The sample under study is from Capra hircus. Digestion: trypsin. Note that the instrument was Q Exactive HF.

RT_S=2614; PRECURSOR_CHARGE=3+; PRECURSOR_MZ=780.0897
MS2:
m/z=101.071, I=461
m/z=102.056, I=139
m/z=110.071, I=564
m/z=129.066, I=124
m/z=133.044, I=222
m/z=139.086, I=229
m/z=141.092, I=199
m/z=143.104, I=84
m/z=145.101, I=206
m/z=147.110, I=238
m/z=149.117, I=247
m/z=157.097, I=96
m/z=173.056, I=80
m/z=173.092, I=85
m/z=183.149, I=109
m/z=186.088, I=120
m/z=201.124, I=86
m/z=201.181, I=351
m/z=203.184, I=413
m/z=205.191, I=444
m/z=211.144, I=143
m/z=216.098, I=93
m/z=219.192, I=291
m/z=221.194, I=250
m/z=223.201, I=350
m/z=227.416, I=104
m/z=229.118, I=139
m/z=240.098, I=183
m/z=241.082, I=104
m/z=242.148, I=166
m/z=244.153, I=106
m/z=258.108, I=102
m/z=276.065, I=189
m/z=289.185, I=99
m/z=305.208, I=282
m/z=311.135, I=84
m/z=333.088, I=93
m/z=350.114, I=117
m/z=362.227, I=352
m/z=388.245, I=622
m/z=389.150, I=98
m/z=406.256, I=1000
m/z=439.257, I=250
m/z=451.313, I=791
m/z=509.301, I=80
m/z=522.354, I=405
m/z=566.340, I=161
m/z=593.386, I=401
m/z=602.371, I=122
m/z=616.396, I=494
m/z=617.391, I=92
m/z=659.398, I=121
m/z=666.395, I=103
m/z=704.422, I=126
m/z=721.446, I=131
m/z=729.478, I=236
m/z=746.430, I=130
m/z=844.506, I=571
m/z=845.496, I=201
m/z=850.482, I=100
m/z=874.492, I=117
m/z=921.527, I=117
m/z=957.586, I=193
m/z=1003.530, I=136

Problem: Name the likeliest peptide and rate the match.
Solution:
- [iTRAQ8plex]-TPLIDLC[Carbamidomethyl]DGQAEQAAK[iTRAQ8plex] (confidence 0.99)

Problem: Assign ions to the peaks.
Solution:
imm Q: 101.071
imm E: 102.056
imm C(cam): 133.044
tag ion: 305.208
b1: 406.256
y1: 451.313
y2: 522.354
y3: 593.386
b3: 616.396
y4-NH3: 704.422
y4: 721.446
b4: 729.478
b5: 844.506
y5: 850.482
y6: 921.527
b6: 957.586

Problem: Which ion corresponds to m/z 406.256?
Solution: m/z 406.256, ion b1, the first residue (T), charge 1+.